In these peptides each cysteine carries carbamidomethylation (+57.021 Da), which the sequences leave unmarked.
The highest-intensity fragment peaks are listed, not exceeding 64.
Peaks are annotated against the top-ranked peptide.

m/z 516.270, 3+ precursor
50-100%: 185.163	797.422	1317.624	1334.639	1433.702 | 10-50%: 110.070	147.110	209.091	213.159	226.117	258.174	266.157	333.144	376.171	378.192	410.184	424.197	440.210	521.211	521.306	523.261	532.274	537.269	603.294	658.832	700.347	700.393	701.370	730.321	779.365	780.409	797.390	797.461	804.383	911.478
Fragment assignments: 110.070 (immonium H), 147.110 (y1), 185.163 (a2), 213.159 (b2), 226.117 (PAG internal), 440.210 (PAGVD internal), 532.274 (y5), 658.832 (y13-18(2+)), 797.422 (y8), 1317.624 (y13-17), 1334.639 (y13), 1433.702 (y14)
Best match: IVQSAHNPPAGVDNK
Conf.: 90%
PTMs: none | Theoretical neutral mass: 1545.7900 Da | Cleavages seen: 5 of 14 | Measured neutral mass: 1545.788 Da | Residues whose order the peaks leave open: Q3-N7, P8-A10, G11-N14

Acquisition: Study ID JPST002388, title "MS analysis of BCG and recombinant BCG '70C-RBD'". The study checks expression of a recombinant fusion protein (MPB70 C-terminal region with the SARS-CoV-2 spike receptor-binding domain) in Mycobacterium bovis BCG. Culture filtrate and cell lysate of parental BCG and recombinant BCG 70C-RBD were separated by SDS-PAGE, and bands near 40 and 60 kDa were analysed by LC-MS/MS. The sample: organism: Mycobacterium bovis BCG; medium: Sauton medium; extract: SDS-PAGE gel band, in-gel trypsin digest. The sample was digested using trypsin. Note that the instrument was TripleTOF 5600.